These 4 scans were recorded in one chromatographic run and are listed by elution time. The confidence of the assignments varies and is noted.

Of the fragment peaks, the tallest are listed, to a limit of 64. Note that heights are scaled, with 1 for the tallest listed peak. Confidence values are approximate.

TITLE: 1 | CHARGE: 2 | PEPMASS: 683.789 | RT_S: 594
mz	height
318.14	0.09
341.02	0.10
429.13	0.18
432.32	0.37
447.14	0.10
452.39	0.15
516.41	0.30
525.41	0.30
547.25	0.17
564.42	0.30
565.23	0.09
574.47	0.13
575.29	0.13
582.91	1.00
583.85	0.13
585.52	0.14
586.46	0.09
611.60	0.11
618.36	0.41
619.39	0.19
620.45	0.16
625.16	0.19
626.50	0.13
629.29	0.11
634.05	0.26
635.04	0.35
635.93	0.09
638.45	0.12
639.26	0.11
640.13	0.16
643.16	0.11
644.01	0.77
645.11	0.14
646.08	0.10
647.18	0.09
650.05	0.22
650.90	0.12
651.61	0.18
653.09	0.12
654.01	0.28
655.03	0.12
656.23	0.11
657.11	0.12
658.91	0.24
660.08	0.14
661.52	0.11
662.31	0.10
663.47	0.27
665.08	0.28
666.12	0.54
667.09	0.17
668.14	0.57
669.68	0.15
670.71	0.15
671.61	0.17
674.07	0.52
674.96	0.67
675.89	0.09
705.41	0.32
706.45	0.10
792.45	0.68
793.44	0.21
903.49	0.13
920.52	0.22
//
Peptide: SDDEQSSADKER, very high, 99%
Peak assignments: y3 (432.32), y5 (618.36), y6 (705.41), y7 (792.45), y8 (920.52), y9 2+ (525.41), y10 2+ (582.91), b3 (318.14), b4 (447.14), b5 (575.29), y8-NH3 (903.49), b4-H2O (429.13), y4 or a5 (547.25), prec-H2O 2+ (674.96), y5 isotope (619.39), y6 isotope (706.45), y7 isotope (793.44)

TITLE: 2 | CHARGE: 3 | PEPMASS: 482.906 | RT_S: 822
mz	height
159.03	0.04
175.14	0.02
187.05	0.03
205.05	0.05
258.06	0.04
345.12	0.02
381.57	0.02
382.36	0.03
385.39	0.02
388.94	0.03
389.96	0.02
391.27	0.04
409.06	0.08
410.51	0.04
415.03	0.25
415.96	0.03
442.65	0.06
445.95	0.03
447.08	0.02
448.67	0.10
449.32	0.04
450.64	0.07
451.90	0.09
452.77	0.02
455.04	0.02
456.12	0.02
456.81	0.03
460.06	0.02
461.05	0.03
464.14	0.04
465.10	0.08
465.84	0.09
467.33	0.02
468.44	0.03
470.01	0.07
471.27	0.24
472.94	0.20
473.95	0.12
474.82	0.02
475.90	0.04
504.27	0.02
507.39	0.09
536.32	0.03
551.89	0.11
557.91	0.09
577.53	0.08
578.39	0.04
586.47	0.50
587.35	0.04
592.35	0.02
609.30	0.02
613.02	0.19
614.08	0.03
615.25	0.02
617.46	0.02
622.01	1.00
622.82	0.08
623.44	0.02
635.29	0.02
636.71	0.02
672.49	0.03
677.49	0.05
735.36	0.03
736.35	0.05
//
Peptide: CTAGTLHNLSHHR, high, 90%
Peak assignments: y1 (175.14), y3 (449.32), y4 (536.32), y8 2+ (507.39), y9 2+ (557.91), y10 2+ (586.47), y11 2+ (622.01), y11 3+ (415.03), y12 3+ (448.67), b2 (205.05), y11-H2O 2+ (613.02)

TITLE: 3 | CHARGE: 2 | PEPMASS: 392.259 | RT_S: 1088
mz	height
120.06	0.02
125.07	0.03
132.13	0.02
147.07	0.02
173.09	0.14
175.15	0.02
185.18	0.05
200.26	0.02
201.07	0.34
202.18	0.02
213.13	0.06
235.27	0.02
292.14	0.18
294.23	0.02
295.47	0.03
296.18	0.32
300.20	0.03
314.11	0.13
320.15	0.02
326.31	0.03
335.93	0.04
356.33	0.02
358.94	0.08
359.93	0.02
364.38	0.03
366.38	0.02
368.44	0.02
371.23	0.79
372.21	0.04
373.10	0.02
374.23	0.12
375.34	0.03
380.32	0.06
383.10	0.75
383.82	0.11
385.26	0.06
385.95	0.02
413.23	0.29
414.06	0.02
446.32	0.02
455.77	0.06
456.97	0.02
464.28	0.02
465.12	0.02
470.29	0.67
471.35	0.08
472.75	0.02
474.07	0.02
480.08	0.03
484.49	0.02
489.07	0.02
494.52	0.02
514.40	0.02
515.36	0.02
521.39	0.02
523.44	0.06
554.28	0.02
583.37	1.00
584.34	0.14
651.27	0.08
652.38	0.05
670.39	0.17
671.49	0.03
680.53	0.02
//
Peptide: LSIVPVR, moderate, 80%
Peak assignments: y1 (175.15), y3 (371.23), y4 (470.29), y5 (583.37), y5 2+ (292.14), y6 (670.39), b2 (201.07), b3 (314.11), b4 (413.23), b3-H2O (296.18), a2 (173.09), a4 (385.26), prec-H2O 2+ (383.10), y3 isotope (372.21), b4 isotope (414.06), y4 isotope (471.35), y5 isotope (584.34), y6 isotope (671.49)

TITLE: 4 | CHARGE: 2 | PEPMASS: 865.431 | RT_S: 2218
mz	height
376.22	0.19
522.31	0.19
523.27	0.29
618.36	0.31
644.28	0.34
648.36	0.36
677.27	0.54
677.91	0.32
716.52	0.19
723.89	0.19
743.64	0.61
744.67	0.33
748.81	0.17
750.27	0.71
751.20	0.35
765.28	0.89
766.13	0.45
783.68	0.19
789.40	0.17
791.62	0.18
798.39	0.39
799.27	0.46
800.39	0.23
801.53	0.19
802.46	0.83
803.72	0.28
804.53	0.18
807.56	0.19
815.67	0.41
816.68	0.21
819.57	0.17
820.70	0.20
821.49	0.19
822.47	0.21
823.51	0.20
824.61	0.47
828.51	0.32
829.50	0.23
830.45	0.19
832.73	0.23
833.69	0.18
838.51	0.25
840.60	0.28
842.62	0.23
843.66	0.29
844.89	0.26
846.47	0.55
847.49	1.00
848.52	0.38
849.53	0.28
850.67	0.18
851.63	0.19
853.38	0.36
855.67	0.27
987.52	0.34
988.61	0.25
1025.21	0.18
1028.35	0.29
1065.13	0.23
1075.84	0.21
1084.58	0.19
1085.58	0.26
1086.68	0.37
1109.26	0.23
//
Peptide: AGDREDITEPAICALR, high, 90%
Peak assignments: y7 (743.64), y10 (1086.68), b6 (644.28), b9 (987.52), b10 (1084.58), b8-H2O (840.60), y7 isotope (744.67), b9 isotope (988.61)

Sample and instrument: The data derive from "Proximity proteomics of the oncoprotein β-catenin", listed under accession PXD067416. The sample was taken from Homo sapiens. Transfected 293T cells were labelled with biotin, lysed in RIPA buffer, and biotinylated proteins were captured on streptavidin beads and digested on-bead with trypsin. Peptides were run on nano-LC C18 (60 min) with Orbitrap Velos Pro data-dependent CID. Recorded for this sample: strain: HEK293T; material: cells, streptavidin pull-down of biotinylated proteins; genotype: BioID-CTNNB1 fusion, transient; treatment: biotin; dose: 50 µM biotin; time: 18 h biotin labelling; medium: DMEM with 10% fetal bovine serum. Enzymatic digestion was performed using trypsin. Instrument: LTQ Orbitrap Velos; fragmentation: CID. Fragment m/z values are accurate only to about 0.5.